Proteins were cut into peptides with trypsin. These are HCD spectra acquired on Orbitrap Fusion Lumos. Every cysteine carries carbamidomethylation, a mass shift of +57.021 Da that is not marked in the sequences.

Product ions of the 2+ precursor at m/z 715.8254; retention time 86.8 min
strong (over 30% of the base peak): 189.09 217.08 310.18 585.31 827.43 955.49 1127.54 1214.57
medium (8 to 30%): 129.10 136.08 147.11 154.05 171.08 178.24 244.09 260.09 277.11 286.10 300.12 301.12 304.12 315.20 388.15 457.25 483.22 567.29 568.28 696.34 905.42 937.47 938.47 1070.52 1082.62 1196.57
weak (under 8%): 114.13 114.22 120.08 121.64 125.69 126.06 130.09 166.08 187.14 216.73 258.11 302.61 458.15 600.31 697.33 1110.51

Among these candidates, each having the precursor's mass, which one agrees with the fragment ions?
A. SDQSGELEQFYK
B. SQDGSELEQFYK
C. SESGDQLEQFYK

C. Matching b and y ions: 5 for A, 6 for B and 11 for C.

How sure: firm
Peak annotations:
120.08 imm(F)
129.10 y1-H2O
130.09 y1-NH3
136.08 imm(Y)
147.11 y1
189.09 a2
217.08 b2
244.09 DQ internal
258.11 EQ internal
260.09 SGD internal
286.10 b3-H2O
301.12 GDQ internal
304.12 b3
310.18 y2
388.15 SGDQ internal
457.25 y3
458.15 b5-H2O
567.29 y4-H2O
568.28 y4-NH3
585.31 y4
696.34 y5-H2O
827.43 y6
938.47 y7-NH3
955.49 y7
1070.52 y8
1110.51 y9-NH3
1127.54 y9
1196.57 y10-H2O
1214.57 y10